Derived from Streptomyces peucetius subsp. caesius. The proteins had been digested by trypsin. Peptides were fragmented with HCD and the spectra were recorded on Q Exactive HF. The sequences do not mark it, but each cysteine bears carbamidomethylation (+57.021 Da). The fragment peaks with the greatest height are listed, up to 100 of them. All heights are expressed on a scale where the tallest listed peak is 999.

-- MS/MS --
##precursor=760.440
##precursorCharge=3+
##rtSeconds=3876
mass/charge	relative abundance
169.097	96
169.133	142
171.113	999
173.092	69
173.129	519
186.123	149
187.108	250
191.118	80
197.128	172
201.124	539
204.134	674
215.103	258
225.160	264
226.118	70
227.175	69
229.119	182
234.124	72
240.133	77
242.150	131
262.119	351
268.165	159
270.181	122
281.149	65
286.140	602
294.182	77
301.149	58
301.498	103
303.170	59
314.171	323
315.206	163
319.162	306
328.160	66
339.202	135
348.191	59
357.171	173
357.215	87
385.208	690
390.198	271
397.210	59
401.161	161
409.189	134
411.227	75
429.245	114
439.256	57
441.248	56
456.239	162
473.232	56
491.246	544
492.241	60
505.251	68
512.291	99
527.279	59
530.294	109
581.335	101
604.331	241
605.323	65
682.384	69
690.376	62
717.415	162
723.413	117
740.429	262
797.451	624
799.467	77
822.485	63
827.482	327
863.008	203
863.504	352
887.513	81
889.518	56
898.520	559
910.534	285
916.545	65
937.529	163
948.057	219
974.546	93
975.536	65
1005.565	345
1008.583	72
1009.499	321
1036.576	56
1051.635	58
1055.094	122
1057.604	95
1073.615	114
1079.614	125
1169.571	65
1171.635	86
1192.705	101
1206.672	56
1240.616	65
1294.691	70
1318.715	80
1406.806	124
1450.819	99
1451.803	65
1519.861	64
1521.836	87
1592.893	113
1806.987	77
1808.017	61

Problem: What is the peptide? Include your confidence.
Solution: VAVDVAAPVRLDVSGLLLTADGK
How sure: 0.99

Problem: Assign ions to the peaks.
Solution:
b2	171.113
y2-H2O	186.123
y2-NH3	187.108
y2	204.134
internal-AAP	240.133
internal-VAA	242.150
internal-APV	268.165
b3	270.181
internal-AVD	286.140
y3-H2O	301.149
internal-VDV	314.171
y3	319.162
internal-VAAP	339.202
a4	357.215
b4	385.208
y4	390.198
y5-H2O	473.232
y5	491.246
y6	604.331
y7	717.415
b8	723.413
b9	822.485
y16^2	827.482
y17^2	863.008
y17^2 iso1	863.504
y9	887.513
y18-H2O^2	889.518
y18^2	898.520
y19^2	948.057
y10	974.546
y20^2	1005.565
y21^2	1055.094
y11	1073.615
y12-NH3	1171.635
b12	1206.672

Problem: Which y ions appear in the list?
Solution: y2, y3, y4, y5, y6, y7, y9, y10, y11, y16, y17, y18, y19, y20 and y21.

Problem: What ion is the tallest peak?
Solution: m/z 171.113 = b2; the first 2 residues (VA), charge 1+.

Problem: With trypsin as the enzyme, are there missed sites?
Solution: 1 left uncut: after R10.

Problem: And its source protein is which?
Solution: TerD family protein (OGH68_08220, A0ABY6I3K0), residues 17 to 39.